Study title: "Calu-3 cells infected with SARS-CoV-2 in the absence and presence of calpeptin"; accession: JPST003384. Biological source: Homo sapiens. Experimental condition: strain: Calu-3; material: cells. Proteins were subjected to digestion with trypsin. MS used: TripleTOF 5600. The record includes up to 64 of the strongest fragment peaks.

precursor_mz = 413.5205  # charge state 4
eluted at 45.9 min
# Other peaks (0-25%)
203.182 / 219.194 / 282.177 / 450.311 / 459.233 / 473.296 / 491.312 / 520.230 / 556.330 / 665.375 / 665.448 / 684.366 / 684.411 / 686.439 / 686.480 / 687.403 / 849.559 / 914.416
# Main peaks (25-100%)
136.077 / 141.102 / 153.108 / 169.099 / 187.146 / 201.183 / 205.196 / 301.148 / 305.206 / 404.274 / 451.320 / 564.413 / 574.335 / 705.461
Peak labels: 451.320 is y1 +K[iTRAQ8plex], 564.413 is y2 +L, 665.448 is y3 +T, 849.559 is y5 +AI, 404.274 is b1 +[iTRAQ8plex]-V, 491.312 is b2 +S, 473.296 is b2-H2O
Suggested sequence: [iTRAQ8plex]-VSTLPAITLK[iTRAQ8plex], probability 0.99
Formula: C62[13C]14H135N17[15N]2O20
Calculated mass: 1650.0541 Da
Matched intensity: 27%
From protein: Cathepsin D (CTSD, P07339)
Observed mass: 1650.053 Da